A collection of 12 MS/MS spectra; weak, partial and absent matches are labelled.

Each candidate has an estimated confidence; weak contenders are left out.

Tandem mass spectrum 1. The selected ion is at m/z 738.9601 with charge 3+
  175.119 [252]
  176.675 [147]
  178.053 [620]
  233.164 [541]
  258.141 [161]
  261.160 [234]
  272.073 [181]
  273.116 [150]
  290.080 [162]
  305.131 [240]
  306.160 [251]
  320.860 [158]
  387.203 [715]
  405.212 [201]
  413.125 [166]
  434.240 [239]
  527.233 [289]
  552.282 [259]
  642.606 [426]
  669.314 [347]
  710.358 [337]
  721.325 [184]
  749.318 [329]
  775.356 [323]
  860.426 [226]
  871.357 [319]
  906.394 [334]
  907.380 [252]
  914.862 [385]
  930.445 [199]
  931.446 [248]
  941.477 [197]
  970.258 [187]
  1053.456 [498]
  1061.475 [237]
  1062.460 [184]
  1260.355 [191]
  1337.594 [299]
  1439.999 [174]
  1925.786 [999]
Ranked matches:
1. EC(cam)PSDEC(cam)GAGVFMGSH(cam)FDR: 0.60
2. EC(cam)PSDEC(cam)GAGVFMGSHFD(cam)R: 0.10
Fragment assignments (best match):
mz,ion
1925.786,y17
1053.456,y8
642.606,y17^3+
914.862,y16^2+
669.314,y12^2+
906.394,y7
749.318,y13^2+
775.356,y6
871.357,y15^2+
1337.594,y12
527.233,y8^2+
175.119,y1
272.073,b2-H2O
290.080,b2
273.116,y2-NH3

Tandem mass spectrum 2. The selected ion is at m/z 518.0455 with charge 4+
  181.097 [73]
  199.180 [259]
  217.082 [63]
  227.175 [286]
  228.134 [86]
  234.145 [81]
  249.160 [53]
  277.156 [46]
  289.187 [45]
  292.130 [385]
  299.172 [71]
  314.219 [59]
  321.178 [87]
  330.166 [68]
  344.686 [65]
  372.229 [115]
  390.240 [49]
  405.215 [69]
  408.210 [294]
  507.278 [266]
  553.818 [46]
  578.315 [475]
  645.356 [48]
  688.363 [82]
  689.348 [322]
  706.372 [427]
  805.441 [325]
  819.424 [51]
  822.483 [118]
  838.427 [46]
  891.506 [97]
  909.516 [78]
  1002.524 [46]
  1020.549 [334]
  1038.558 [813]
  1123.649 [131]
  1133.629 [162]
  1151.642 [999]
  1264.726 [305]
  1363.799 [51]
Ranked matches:
1. (cam)-KKPAGPSVSELIVQAVSSSK: 0.65
Fragment assignments:
mz,ion
1151.642,b11
1038.558,b10
578.315,y6
706.372,y7
1020.549,b10-H2O
805.441,y8
689.348,y7-NH3
1264.726,b12
408.210,y4
227.175,int. LI
507.278,y5
199.180,int. LI-CO
1133.629,b11-H2O
1123.649,a11
822.483,b8
891.506,b9-H2O
321.178,y3
228.134,int. VQ
688.363,y7-H2O
234.145,y2
909.516,b9
299.172,int. VQA
330.166,int. SEL
344.686,y7-H2O^2+
217.082,int. SE
314.219,b2
1363.799,b13

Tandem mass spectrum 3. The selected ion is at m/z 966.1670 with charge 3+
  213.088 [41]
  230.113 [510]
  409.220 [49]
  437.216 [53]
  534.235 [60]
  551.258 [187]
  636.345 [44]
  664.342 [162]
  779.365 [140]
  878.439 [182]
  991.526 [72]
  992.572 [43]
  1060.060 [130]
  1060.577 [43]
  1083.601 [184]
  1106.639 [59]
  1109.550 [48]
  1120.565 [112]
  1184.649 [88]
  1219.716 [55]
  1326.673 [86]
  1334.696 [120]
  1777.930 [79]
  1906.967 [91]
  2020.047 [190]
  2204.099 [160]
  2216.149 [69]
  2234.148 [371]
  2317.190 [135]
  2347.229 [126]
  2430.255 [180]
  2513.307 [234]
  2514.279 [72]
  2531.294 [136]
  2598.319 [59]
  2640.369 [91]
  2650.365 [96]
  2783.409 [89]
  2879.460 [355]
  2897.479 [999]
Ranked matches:
1. LGEHNINVLEGN(-nh3)EQFIDAANIIKHPK: 0.25
2. LGEHNINVLEGNEQ(-nh3)FIDAANIIKHPK: 0.15
Fragment assignments (best match):
mz,ion
2020.047,y18
551.258,b5
664.342,b6
1060.060,y19^2+
1906.967,y17
2783.409,y25
1777.930,y16
2216.149,y20-NH3
534.235,b5-NH3
1106.639,y10
1219.716,y11
437.216,b4
409.220,a4
636.345,a6

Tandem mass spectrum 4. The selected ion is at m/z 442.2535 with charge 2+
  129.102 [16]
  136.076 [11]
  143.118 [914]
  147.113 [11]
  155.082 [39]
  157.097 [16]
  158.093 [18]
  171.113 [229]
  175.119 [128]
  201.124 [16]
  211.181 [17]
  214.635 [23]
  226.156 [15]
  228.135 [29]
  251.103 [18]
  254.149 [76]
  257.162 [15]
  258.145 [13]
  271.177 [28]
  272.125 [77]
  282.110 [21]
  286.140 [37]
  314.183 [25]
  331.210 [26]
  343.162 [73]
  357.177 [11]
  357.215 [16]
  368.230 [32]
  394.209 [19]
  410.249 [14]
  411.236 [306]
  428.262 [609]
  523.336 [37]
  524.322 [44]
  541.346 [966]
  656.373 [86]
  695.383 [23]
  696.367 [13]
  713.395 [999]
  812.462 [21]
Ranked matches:
1. AVGDIPGVR: 0.99
Fragment assignments:
mz,ion
713.395,y7
541.346,y5
143.118,a2
428.262,y4
411.236,y4-NH3
171.113,b2
175.119,y1
656.373,y6
272.125,int. VGD
254.149,int. PGV
343.162,b4
524.322,y5-NH3
155.082,int. PG
286.140,int. GDI
228.135,b3
271.177,y5^2+
331.210,y3
314.183,y3-NH3
214.635,y4^2+
695.383,y7-H2O
812.462,y8
158.093,y1-NH3
129.102,int. VG-CO
157.097,int. VG
257.162,y2-NH3
410.249,y4-H2O
696.367,y7-NH3

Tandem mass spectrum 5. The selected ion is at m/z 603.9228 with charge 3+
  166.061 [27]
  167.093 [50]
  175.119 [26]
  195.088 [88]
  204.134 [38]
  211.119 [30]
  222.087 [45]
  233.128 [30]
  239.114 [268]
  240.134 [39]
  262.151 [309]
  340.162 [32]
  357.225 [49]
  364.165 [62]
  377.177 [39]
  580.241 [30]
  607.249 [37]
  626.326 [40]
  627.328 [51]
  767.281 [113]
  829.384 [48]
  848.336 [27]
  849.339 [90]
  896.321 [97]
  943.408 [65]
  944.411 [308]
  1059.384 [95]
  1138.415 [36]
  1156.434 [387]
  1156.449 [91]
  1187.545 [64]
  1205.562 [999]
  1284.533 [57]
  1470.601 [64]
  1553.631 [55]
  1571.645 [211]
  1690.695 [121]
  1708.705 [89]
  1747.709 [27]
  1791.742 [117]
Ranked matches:
1. THTGEKPYEC(cam)DQC(cam)GK: 0.30
Fragment assignments:
mz,ion
1156.434,y9
239.114,b2
1571.645,y13
1690.695,y14-H2O
767.281,y6
896.321,y7
1059.384,y8
1708.705,y14
1470.601,y12
364.165,y3
1284.533,y10
1553.631,y13-H2O
204.134,y2
607.249,y5
340.162,b3
211.119,a2

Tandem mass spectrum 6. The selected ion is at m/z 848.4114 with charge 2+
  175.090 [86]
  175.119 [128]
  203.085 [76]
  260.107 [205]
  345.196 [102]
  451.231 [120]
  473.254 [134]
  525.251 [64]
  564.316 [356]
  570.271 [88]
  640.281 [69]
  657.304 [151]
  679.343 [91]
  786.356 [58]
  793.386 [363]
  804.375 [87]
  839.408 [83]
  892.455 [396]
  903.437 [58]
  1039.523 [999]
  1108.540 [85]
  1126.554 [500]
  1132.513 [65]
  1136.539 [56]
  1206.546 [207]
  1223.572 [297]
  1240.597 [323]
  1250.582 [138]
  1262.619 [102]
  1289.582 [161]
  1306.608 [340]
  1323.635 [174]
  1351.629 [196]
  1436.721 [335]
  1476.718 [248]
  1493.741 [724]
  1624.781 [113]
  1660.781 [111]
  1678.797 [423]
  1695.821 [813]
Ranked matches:
1. AT(-h2o)GIMNSFVNDIFER: 0.75
Fragment assignments:
mz,ion
1039.523,y8
1695.821,precursor
1126.554,y9
892.455,y7
793.386,y6
564.316,y4
1240.597,y10
1223.572,y10-NH3
657.304,b7
175.119,y1
451.231,y3
1624.781,y14
679.343,y5
570.271,b6
804.375,b8
1108.540,y9-H2O
839.408,precursor-H2O^2+
640.281,b7-NH3
1132.513,b11
903.437,b9
786.356,b8-H2O

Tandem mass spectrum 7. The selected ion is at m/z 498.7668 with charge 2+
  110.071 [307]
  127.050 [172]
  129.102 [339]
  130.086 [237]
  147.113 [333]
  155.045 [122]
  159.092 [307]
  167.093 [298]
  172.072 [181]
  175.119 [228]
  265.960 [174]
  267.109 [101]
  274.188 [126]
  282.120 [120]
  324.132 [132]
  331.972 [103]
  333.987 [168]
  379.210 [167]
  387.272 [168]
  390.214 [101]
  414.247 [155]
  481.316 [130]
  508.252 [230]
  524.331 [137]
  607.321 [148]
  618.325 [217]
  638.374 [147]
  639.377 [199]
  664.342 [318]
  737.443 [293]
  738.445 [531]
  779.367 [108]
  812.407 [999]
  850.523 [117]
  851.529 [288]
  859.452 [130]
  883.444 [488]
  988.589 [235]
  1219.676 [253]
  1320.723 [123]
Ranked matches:
1. LAH(cam)EVGWK: 0.75
Fragment assignments:
mz,ion
812.407,y6
883.444,y7
129.102,y1-H2O
147.113,y1
664.342,b6
110.071,Imm-H
159.092,Imm-W
130.086,y1-NH3
508.252,b4
618.325,y5
379.210,b3
607.321,b5
324.132,int. H(cam)E
390.214,y3

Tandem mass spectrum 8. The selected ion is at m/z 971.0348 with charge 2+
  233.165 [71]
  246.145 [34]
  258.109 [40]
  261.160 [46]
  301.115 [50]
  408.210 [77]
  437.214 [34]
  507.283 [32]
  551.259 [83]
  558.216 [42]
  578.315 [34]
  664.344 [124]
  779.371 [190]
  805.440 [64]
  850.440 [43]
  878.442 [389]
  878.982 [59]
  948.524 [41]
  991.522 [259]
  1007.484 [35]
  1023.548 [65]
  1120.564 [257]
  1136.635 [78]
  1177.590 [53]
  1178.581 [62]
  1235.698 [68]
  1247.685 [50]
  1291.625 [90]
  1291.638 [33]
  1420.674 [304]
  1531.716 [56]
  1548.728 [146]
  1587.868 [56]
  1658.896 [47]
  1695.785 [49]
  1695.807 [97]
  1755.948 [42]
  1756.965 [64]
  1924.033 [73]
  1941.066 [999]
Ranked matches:
1. (cam)-KPAGPSVSELIVQAVSSSK: 0.35
Fragment assignments:
mz,ion
1941.066,precursor
1136.635,b11
408.210,y4
1235.698,b12
1023.548,b10
1756.965,y18 isotope
805.440,y8
1587.868,y16
1247.685,y12
1658.896,y17
1755.948,y18
578.315,y6
507.283,y5

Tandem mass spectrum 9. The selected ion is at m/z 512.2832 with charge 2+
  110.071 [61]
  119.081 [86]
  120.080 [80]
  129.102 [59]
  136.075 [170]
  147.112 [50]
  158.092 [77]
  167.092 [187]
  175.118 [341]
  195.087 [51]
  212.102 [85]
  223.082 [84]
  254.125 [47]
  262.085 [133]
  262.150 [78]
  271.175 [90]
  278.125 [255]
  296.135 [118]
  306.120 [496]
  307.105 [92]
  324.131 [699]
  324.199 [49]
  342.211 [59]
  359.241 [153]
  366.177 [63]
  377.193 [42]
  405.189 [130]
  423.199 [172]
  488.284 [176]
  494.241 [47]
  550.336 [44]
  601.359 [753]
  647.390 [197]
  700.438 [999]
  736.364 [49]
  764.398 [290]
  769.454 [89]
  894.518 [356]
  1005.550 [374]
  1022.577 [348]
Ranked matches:
1. EH(cam)VIEALR: 0.45
2. (cam)-EHVIEALR: 0.25
Fragment assignments (best match):
mz,ion
700.438,y6
324.131,b2
306.120,b2-H2O
894.518,y7
175.118,y1
488.284,y4
423.199,b3
359.241,y3
405.189,b3-H2O
296.135,a2
271.175,y2-NH3
158.092,y1-NH3
110.071,Imm-H
342.211,y3-NH3
736.364,b6

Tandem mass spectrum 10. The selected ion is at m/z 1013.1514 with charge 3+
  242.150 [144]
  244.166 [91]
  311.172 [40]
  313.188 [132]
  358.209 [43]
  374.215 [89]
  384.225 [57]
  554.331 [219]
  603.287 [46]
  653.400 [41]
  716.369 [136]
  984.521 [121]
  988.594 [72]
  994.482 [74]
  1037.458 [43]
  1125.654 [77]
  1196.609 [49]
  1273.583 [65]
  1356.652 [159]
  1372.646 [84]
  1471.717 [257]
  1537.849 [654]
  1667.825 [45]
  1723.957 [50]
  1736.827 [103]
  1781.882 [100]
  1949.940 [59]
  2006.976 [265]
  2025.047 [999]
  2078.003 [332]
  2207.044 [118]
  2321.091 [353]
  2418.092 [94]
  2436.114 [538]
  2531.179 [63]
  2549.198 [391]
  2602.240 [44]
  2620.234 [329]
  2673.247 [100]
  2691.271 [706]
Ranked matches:
1. LQAALDNEAGGRPAME(cam)PGNGSLDLGGDAAGR: 0.20
2. LQAALDNEAGGRPAM(cam)EPGNGSLDLGGDAAGR: 0.10
Fragment assignments (best match):
mz,ion
2549.198,b26
1356.652,y15
242.150,b2
716.369,y8
313.188,b3
2207.044,b22
374.215,y4
2531.179,b26-H2O
384.225,b4
1196.609,b12
603.287,y7

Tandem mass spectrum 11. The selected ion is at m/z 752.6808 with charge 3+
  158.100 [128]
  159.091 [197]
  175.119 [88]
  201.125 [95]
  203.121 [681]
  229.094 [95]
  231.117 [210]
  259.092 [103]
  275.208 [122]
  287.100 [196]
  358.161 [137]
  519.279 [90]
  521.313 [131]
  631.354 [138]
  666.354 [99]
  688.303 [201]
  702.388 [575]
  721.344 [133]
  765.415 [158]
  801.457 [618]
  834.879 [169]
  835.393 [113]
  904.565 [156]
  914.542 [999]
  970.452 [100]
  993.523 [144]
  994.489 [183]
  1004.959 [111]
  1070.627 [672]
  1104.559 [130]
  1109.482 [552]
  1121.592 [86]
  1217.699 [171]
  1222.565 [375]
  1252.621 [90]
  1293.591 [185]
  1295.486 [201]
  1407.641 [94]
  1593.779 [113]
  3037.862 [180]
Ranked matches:
1. TSQESELN(deam)NMQDLVEDFKK: 0.40
2. TSQESELNN(deam)MQDLVEDFKK: 0.40
Fragment assignments (best match):
mz,ion
765.415,y6
993.523,y8
1104.559,y9-NH3
275.208,y2
970.452,y16^2+
666.354,y5
1252.621,y10
1121.592,y9

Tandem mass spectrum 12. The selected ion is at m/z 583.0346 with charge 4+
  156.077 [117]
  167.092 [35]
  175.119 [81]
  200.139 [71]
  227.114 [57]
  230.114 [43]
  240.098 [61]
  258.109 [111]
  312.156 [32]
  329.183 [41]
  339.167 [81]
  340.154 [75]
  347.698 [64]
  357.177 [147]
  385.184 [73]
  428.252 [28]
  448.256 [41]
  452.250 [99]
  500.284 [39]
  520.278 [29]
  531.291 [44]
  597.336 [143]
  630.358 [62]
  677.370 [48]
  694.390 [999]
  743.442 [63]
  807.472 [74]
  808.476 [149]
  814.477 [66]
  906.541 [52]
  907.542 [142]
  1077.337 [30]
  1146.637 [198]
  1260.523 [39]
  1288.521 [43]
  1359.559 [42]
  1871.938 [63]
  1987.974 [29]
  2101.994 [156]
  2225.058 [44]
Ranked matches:
1. NIDDGTSDRPYSH(cam)ALVAGIDR: 0.15
2. (cam)-NIDDGTSDRPYSHALVAGIDR: 0.15
Fragment assignments (best match):
mz,ion
2101.994,y19
175.119,y1
200.139,a2
814.477,y8
743.442,y7
1871.938,y17
630.358,y6
531.291,y5

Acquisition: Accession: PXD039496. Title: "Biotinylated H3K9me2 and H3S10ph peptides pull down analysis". Sample from Mus musculus. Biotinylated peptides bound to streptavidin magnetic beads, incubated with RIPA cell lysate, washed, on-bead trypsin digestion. Cleavage enzyme: trypsin. Data were collected on Orbitrap Fusion Lumos. These are deconvoluted peaks, so an ion of higher charge, the precursor included, can appear at its 1+ m/z.